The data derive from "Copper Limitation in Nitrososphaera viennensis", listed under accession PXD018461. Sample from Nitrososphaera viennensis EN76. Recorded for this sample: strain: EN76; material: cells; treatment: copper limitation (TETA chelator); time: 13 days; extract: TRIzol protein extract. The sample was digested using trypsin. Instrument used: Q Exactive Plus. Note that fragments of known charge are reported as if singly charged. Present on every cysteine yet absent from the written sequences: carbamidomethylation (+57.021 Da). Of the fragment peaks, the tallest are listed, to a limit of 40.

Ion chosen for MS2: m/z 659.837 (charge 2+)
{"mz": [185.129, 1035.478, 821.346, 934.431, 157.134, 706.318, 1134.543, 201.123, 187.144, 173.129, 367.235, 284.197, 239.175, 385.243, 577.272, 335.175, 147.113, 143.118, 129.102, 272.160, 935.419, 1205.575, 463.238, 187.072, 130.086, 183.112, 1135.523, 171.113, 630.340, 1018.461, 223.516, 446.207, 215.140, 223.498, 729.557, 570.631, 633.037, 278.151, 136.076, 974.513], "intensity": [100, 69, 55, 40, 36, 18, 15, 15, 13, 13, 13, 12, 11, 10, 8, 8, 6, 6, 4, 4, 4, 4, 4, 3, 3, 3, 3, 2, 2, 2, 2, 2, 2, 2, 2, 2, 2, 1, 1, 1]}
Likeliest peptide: LAVTIDENQGMK (confidence 99%)
Chemical formula: C55H95N15O20S; Calculated monoisotopic mass: 1317.6599 Da; Explained intensity: 93%; Bonds covered: 11 of 11; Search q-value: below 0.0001; Species: Nitrososphaera viennensis; Stretches of unproven order: none
Interpreted peaks: y1 (147.11); y2 (278.15); y3 (335.18); y4 (463.24); y5 (577.27); y6 (706.32); y7 (821.35); y8 (934.43); y9 (1035.48); y10 (1134.54); y11 (1205.58); b2 (185.13); b3 (284.20); b4 (385.24); y1-H2O (129.10); y1-NH3 (130.09); y4-NH3 (446.21); y9-NH3 (1018.46); b4-H2O (367.24); a2 (157.13); int(AV-CO) (143.12); int(AV) (171.11); int(VT-CO) (173.13); int(VT-H2O) (183.11); int(TI-CO) (187.14); int(VT) (201.12); int(TI) (215.14); int(AVT) (272.16)